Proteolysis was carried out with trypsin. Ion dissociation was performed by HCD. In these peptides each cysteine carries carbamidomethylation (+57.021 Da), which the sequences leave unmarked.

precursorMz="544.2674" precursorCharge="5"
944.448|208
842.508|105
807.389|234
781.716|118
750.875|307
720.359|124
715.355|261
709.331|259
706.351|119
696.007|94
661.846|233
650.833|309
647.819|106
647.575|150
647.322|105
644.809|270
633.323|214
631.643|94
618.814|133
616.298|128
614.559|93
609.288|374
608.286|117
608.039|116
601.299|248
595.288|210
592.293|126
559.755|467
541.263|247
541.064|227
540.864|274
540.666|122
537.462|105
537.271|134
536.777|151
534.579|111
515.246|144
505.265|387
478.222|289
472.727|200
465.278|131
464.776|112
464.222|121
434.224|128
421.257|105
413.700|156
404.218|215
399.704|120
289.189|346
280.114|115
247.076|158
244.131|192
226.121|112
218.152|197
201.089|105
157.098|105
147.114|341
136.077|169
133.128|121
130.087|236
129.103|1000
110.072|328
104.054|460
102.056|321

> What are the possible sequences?
MDKSAVGHEYVAEVEKHSSQTDAAK
Estimated confidence: very high, 99%

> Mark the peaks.
102.06	E immonium
104.05	M immonium
110.07	H immonium
129.10	y1-H2O
130.09	y1-NH3
136.08	Y immonium
147.11	y1
157.10	int VG
201.09	int AE
218.15	y2
244.13	y5-H2O++
247.08	b2
289.19	y3
404.22	y4
413.70	b8++
434.22	y12+++
472.73	y9++
478.22	b9++
505.27	y5
536.78	y10++
540.67	parent-H2O^5
540.86	parent-NH3^5
541.06	parent-NH3^5 isotope
541.26	parent-NH3^5 2nd isotope
559.76	b10++
592.29	y11-H2O++
601.30	y11++
609.29	b11++
616.30	y6-NH3
633.32	y6
644.81	b12++
650.83	y12++
696.01	y19+++
706.35	y13-H2O++
709.33	b13++
715.36	y13++
720.36	y7
750.88	y14++
781.72	y22+++
807.39	y8
944.45	y9

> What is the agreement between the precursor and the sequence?
Theory gives m/z 544.2625; the error is then +9.0 ppm.

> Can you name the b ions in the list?
b2, b8, b9, b10, b11, b12 and b13.

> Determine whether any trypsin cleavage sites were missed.
Missed sites: 2, after K3 and K16.

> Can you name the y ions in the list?
y1, y2, y3, y4, y5, y6, y7, y8, y9, y10, y11, y12, y13, y14, y19 and y22.